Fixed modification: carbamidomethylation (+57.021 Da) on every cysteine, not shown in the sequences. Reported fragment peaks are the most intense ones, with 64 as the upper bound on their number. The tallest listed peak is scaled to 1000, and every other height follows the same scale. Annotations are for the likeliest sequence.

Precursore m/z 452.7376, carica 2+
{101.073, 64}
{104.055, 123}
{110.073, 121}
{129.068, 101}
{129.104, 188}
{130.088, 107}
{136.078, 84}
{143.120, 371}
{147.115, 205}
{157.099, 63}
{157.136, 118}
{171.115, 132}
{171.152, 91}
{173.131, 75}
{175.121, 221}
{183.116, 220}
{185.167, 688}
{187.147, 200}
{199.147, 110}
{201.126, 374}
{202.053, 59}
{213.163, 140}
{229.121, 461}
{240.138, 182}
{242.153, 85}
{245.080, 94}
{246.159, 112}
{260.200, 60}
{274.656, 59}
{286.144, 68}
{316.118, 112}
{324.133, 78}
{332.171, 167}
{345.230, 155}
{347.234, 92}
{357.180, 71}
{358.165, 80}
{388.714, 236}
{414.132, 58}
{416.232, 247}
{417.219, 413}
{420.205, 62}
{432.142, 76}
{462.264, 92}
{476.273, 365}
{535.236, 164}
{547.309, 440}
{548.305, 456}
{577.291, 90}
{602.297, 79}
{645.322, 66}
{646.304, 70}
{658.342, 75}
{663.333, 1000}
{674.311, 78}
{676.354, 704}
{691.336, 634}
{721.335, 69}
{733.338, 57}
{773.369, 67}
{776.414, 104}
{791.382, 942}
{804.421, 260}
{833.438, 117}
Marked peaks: {"791.382": "y7", "676.354": "y6", "229.121": "b2", "547.309": "y5", "201.126": "a2", "476.273": "y4", "175.121": "y1", "345.230": "y3", "104.055": "imm M", "316.118": "int DEA", "246.159": "y2", "358.165": "b3", "658.342": "y6-H2O", "773.369": "y7-H2O"}
Assignment: IDEAMVAR
Confidence: confident, 99%
Lower-ranked matches: none close
Modifications: none; Molecular formula: C37H65N11O13S; Calculated mass: 903.4484 Da; Neutral mass: 903.461 Da; Residues the ladder does not order: none
Probable second peptide in the scan: VLNDDSLK/2 at m/z 452.25, with y1 147.115, b2 213.163, y2 260.200, y3 347.234, y4 462.264, y5 577.291, y6 691.336, y7 804.421

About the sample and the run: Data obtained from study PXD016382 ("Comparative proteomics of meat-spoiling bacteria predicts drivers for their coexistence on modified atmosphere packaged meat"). The sample: material: bacterial cells; medium: meat simulation medium; time: exponential growth phase. Digestion: trypsin. Data were collected with HCD fragmentation on Q Exactive HF-X.